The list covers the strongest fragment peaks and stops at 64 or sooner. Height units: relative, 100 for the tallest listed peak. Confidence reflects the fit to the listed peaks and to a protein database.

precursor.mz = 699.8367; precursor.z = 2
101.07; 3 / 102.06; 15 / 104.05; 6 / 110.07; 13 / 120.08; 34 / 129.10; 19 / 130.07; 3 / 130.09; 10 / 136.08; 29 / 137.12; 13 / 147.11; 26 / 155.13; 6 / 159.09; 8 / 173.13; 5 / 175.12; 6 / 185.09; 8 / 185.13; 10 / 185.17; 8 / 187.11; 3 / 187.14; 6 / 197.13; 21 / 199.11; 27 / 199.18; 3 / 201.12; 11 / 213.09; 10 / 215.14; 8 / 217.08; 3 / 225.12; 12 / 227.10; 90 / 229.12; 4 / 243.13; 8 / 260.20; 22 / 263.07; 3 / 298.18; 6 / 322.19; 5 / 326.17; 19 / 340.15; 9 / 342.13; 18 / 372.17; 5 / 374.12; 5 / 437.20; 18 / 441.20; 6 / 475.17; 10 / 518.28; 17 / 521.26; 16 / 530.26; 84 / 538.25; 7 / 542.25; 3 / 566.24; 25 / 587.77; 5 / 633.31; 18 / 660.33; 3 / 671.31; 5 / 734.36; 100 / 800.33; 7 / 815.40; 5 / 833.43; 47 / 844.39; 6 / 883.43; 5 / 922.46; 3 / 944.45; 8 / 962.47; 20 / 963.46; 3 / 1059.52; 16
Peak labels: 734.36 y6; 227.10 PE internal; 530.26 y9^2+; 833.43 y7; 199.11 PE-CO internal; 147.11 y1; 566.24 b5; 260.20 y2; 197.13 a2; 962.47 y8; 129.10 y1-H2O; 326.17 IDP internal; 342.13 DPE internal; 633.31 y5; 437.20 b4; 518.28 y4; 1059.52 y9; 521.26 y9-H2O^2+; 102.06 E immonium; 225.12 b2; 201.12 VT internal; 213.09 DP internal; 130.09 y1-NH3; 475.17 TDEE internal; 340.15 b3; 215.14 EI-CO internal; 185.09 DP-CO internal; 243.13 EI internal; 944.45 y8-H2O; 538.25 a5; 441.20 DPEV internal; 173.13 VT-CO internal; 374.12 DEE internal; 587.77 y10^2+; 372.17 EEI internal; 229.12 ID internal; 217.08 TD internal; 101.07 Q immonium; 542.25 PEVTD internal
Shortlist: {"[Gln->pyro-Glu]-QIDPEVTDEEIK": "99%"}
PTMs: cyclisation to pyroglutamate on the N-terminus; Theoretical neutral mass: 1397.6562 Da; Share of listed intensity explained: 79%; Cleavages seen: 9 of 11; From protein: DnaJ homolog subfamily C member 8 (DNAJC8, O75937); Measured neutral mass: 1397.659 Da; Order not fixed by the main ion series: Q1-I2

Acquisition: Taxon: Homo sapiens. MS/MS fragmentation: HCD.